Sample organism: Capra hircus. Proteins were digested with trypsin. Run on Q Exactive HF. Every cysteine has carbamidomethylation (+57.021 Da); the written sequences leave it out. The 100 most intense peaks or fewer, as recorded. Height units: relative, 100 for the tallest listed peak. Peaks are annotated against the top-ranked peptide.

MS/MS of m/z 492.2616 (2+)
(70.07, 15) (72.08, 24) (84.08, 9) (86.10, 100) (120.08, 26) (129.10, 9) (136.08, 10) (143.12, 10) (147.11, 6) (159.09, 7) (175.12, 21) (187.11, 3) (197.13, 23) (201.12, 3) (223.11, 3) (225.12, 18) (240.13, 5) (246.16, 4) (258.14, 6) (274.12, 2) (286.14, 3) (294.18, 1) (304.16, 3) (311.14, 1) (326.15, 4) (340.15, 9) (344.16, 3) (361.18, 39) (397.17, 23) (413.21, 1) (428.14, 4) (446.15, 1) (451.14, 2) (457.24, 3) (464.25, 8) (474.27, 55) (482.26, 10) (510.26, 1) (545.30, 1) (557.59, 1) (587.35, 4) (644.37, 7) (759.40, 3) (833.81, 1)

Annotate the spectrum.
86.10 imm L/I, 175.12 y1, 197.13 a2, 225.12 b2, 286.14 LDG internal, 294.18 y5^2, 304.16 y2, 340.15 b3, 344.16 y3-NH3, 361.18 y3, 397.17 b4, 457.24 y4-NH3, 474.27 y4, 482.26 a5, 510.26 b5, 587.35 y5, 644.37 y6, 759.40 y7

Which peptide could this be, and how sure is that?
1) [-17.0265]-QLDGILGER (confidence 0.99)